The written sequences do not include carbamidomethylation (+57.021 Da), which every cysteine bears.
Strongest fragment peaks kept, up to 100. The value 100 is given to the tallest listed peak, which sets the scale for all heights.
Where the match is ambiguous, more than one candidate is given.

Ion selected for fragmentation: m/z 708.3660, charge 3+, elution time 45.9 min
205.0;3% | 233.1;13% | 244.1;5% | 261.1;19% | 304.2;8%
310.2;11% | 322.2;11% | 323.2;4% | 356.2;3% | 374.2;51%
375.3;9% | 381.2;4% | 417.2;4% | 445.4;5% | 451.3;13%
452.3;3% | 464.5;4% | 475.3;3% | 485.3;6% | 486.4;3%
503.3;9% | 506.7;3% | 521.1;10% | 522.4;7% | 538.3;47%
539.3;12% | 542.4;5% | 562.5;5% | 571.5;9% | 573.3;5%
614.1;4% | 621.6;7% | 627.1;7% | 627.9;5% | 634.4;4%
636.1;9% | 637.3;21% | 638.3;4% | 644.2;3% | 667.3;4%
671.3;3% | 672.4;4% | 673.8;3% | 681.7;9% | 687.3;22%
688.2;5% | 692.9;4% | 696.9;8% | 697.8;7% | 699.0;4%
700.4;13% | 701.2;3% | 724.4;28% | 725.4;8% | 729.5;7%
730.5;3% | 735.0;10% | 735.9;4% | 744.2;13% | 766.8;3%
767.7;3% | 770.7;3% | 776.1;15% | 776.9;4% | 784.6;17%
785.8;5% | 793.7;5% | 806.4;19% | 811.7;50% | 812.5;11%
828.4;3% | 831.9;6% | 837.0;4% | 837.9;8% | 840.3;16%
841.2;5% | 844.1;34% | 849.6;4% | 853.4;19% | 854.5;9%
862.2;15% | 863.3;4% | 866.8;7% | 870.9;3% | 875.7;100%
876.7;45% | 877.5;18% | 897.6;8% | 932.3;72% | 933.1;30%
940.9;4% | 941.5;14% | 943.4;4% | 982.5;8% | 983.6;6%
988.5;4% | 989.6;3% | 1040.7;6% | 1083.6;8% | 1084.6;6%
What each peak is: 322.2 [y2 +FR], 451.3 [y3 +E], 538.3 [y4 +S], 637.3 [y5 +V], 724.4 [y6 +S], 853.4 [y7 +E], 982.5 [y8 +E], 1083.6 [y9 +T], 542.4 [y9 2+], 776.1 [y13 2+], 840.3 [y14 2+ +Q], 875.7 [y15 2+ +A], 932.3 [y16 2+ +I], 988.5 [y17 2+ +L], 261.1 [b2 +M[+15.9949]L], 374.2 [b3 +I], 445.4 [b4 +A], 573.3 [b5 +Q], 729.5 [b6 +R], 1040.7 [b9 +PTL], 521.1 [b9 2+], 571.5 [b10 2+ +T], 636.1 [b11 2+ +E], 700.4 [b12 2+ +E], 744.2 [b13 2+ +S], 837.0 [b15 2+ +VS], 304.2 [y2-H2O], 735.0 [b13-H2O 2+], 784.6 [b14-H2O 2+], 233.1 [a2], 375.3 [b3 13C], 452.3 [y3 13C], 539.3 [y4 13C], 638.3 [y5 13C], 725.4 [y6 13C], 730.5 [b6 13C], 854.5 [y7 13C], 983.6 [y8 13C], 1084.6 [y9 13C]
Best candidate: M[+15.9949]LIAQRPTLTEESVSEFR
How sure: 99%
Alternatives: -
Modifications: oxidation on M1 | Monoisotopic mass: 2122.0729 Da | Precursor error: +1.6 ppm | Backbone bonds with an ion: 14 of 17 | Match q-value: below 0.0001 | Protein match: DNA-directed RNA polymerase subunit alpha (rpoA, U1ETJ2) | Residues: 1-18 | Species: Cutibacterium granulosum | Observed mass: 2122.076 Da | Order not shown by the fragments: P7-L9, F17-R18

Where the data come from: The sample originates from Cutibacterium granulosum DSM 20700. Protease: trypsin. Instrument: Orbitrap Fusion Lumos (fragmentation by CID). Low-resolution MS/MS; allow 0.5 m/z on fragment masses.